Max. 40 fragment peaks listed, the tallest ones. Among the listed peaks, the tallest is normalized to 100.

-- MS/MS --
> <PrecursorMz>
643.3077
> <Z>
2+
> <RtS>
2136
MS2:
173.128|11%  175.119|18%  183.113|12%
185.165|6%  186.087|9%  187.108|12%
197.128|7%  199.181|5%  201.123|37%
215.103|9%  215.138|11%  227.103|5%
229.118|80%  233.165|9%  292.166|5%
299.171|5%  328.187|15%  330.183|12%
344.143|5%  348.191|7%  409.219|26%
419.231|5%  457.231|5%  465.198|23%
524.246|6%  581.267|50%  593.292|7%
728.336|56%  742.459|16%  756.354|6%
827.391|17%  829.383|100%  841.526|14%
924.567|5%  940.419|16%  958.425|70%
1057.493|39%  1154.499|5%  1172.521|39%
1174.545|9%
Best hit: IDVETFGDFSR (0.99)
Modified residues: none | Elemental formula: C57H84N14O20 | Theoretical neutral mass: 1284.5986 Da | Intensity explained: 74% | Bonds covered: 9 of 10 | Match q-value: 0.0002 | Stretches of unproven order: F9-S10
Annotation:
175.119,y1 +R
409.219,y3 +FS
524.246,y4 +D
581.267,y5 +G
728.336,y6 +F
829.383,y7 +T
958.425,y8 +E
1057.493,y9 +V
1172.521,y10 +D
229.118,b2 +ID
328.187,b3 +V
457.231,b4 +E
940.419,y8-H2O
201.123,a2
187.108,int. DV-CO
215.103,int. DV
344.143,int. DVE

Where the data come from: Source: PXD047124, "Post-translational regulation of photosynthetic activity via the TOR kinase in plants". The sample was taken from Nicotiana benthamiana. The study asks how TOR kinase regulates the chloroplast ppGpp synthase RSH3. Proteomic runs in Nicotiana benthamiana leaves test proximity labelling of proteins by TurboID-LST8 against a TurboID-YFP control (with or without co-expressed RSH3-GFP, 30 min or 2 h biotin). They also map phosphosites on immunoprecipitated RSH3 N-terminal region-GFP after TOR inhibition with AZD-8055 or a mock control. Experimental condition: material: leaf; treatment: AZD-8055 (TOR inhibitor); dose: 10 µM. The protein sample was treated with trypsin for digestion. The instrument in this experiment was Q Exactive; ions were fragmented by HCD.